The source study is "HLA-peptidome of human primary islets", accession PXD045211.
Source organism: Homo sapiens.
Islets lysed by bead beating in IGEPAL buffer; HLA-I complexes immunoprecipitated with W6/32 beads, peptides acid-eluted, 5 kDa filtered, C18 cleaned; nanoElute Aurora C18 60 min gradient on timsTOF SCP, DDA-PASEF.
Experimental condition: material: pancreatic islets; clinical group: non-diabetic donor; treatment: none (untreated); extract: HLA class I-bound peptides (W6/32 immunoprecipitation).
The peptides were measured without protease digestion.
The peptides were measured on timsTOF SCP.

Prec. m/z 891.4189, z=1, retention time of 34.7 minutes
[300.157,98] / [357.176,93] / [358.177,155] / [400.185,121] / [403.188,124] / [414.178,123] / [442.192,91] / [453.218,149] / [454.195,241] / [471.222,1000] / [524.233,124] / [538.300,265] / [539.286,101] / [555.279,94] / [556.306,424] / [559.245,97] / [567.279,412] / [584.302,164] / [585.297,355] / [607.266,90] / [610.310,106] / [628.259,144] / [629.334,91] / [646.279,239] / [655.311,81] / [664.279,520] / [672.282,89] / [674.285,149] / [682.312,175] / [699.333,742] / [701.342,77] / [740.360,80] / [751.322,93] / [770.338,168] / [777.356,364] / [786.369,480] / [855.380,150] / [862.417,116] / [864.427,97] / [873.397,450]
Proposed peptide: NLGDALDSS [99%]
Chemical formula: C35H58N10O17
Calculated mass: 890.3981 Da
Precursor error: +15.1 ppm
Bonds covered: 8 of 8
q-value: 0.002
Organism: Homo sapiens
Measured neutral mass: 890.412 Da
Residues the ladder does not order: none
Annotated peaks:
300.157  internal DAL
357.176  internal LGDA
400.185  b4+
403.188  y4-H2O+
453.218  b5-H2O+
454.195  b5-NH3+
471.222  b5+
556.306  a6+
567.279  b6-NH3+
584.302  b6+
607.266  y6+
646.279  y7-H2O+
664.279  y7+
682.312  b7-NH3+
699.333  b7+
777.356  y8+
786.369  b8+
873.397  p-H2O+